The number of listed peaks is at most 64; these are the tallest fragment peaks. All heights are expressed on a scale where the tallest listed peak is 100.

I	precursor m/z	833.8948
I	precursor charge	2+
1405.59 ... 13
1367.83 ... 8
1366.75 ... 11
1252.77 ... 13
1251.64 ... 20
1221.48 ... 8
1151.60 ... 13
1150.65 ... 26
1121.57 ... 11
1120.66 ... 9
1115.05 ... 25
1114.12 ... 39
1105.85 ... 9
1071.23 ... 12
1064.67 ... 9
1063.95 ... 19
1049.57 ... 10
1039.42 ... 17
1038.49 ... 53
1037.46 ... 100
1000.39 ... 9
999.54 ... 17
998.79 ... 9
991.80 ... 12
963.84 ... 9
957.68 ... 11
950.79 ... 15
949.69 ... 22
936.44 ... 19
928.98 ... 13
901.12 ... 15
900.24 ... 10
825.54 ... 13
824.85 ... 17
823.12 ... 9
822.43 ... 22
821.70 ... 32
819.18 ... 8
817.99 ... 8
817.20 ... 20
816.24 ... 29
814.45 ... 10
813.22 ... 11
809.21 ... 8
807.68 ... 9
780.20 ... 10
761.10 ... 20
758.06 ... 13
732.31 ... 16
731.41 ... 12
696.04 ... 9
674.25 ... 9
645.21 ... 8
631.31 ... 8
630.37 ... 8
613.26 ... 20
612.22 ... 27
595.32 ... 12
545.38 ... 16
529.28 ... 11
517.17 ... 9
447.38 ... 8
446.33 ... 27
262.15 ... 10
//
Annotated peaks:
  262.15 y(2) +DK
  446.33 y(4) +AI
  545.38 y(5) +V
  674.25 y(6) +E
  821.70 y(7) +F
  936.44 y(8) +D
  1037.46 y(9) +T
  1150.65 y(10) +I
  1251.64 y(11) +T
  1366.75 y(12) +D
  517.17 b(5)
  630.37 b(6) +I
  731.41 b(7) +T
  1221.48 b(11)
  1405.59 b(13) +AI
  612.22 b(6)-H2O
  824.85 p-H2O++
  447.38 y(4) isotope
  1038.49 y(9) isotope
  1151.60 y(10) isotope
  1252.77 y(11) isotope
  1367.83 y(12) isotope
Match: DNADTITDFEVAIDK, firm, 99%
Modified residues: none
Molecular formula: C71H111N17O29
Precursor error: +1.0 ppm
Share of listed intensity explained: 45%
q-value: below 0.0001
Precursor neutral mass: 1665.775 Da
Order taken from the database: D1-A3, A12-I13, D14-K15

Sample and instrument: The study covers Bathymodiolus thermophilus and Bathymodiolus azoricus. Conditions of this sample: material: gill tissue. The digestion used trypsin. Fragment masses are of low resolution, good to about 0.5 m/z.